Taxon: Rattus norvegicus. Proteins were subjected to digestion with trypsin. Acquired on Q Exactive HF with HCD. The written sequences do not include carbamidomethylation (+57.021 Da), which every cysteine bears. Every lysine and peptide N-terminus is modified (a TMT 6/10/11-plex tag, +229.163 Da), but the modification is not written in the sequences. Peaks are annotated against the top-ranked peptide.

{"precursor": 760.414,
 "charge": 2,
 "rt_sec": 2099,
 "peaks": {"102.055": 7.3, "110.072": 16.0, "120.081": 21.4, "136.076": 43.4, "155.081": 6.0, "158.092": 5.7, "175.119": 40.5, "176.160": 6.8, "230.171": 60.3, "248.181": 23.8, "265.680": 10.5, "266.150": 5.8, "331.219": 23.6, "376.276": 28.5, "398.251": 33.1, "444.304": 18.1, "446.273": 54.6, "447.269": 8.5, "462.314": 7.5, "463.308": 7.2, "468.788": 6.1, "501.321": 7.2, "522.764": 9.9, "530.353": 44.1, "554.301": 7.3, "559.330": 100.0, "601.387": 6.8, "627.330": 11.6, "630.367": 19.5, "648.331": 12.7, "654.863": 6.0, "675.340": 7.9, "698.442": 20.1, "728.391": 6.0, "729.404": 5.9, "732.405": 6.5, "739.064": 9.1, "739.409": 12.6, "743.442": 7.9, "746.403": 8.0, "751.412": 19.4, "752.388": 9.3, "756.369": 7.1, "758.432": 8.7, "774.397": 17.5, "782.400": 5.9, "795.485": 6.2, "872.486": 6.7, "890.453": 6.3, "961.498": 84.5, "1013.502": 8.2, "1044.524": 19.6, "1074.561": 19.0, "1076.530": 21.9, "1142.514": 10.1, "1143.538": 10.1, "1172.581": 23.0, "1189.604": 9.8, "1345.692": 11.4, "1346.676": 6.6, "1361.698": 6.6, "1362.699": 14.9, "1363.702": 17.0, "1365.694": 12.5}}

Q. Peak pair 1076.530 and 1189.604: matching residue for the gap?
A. They sit 113.074 apart, and that matches leucine or isoleucine (L/I) (residue mass 113.084).

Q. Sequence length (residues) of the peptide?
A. Residues: 12.

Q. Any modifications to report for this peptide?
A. Yep: deamidation on N3.

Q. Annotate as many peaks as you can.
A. 102.055 (imm. E); 158.092 (y1-NH3); 175.119 (y1); 230.171 (tag ion); 331.219 (b1); 444.304 (b2); 446.273 (y4); 559.330 (b3); 630.367 (b4); 648.331 (y6); 743.442 (b5); 751.412 (prec-H2O^2); 872.486 (b6); 890.453 (y8); 961.498 (y9); 1074.561 (b8); 1076.530 (y10); 1172.581 (y11-NH3); 1189.604 (y11); 1345.692 (b11)

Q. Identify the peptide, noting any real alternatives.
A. TLN[Deamidated]ALESDSLAR (confidence 0.99)